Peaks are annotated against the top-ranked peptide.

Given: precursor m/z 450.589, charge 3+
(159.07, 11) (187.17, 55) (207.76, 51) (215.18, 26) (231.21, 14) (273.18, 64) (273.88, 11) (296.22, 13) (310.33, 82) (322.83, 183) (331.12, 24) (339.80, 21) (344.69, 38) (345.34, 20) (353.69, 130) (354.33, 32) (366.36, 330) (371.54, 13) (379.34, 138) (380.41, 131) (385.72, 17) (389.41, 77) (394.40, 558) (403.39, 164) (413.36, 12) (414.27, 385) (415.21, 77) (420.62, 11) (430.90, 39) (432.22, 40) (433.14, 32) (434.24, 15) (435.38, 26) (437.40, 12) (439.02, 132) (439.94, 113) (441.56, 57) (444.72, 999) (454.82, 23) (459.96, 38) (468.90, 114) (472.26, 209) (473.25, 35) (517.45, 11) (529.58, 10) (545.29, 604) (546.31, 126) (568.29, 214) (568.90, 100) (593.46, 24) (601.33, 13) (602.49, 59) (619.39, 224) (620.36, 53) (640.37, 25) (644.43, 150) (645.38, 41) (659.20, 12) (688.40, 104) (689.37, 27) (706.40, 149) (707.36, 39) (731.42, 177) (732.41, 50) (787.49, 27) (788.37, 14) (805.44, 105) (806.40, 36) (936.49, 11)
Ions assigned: 414.27 y_4+, 207.76 y_4++, 545.29 y_5+, 273.18 y_5++, 644.43 y_6+, 322.83 y_6++, 731.42 y_7+, 366.36 y_7++, 472.26 b_4+, 619.39 b_5+, 310.33 b_5++, 706.40 b_6+, 353.69 b_6++, 805.44 b_7+, 403.39 b_7++, 936.49 b_8+, 468.90 b_8++, 688.40 b_6-H2O+, 344.69 b_6-H2O++, 787.49 b_7-H2O+, 394.40 b_7-H2O++, 331.12 a_3+, 444.72 precursor-H2O+++, 415.21 y_4+ isotope, 473.25 b_4+ isotope, 546.31 y_5+ isotope, 620.36 b_5+ isotope, 645.38 y_6+ isotope, 707.36 b_6+ isotope, 732.41 y_7+ isotope, 788.37 b_7-H2O+ isotope, 806.40 b_7+ isotope
ID: KETLFSVMPGLK (99%)
PTMs: none
Formula: C62H104N14O17S
Explained intensity: 77%
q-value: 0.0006
Species: Homo sapiens
Observed mass: 1348.745 Da
Termini: one end was not made by the enzyme

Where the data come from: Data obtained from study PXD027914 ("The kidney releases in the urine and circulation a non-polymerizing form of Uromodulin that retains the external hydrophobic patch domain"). Source species: Homo sapiens. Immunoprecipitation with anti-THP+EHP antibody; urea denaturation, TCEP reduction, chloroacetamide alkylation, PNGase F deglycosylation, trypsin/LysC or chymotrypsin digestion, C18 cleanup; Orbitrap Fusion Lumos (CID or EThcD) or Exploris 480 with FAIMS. Sample details: method: Orbitrap Fusion Lumos, trypsin digest, CID. The peptides come from proteins digested with trypsin. Dissociation method: CID. Fragment tolerance: 0.5 m/z.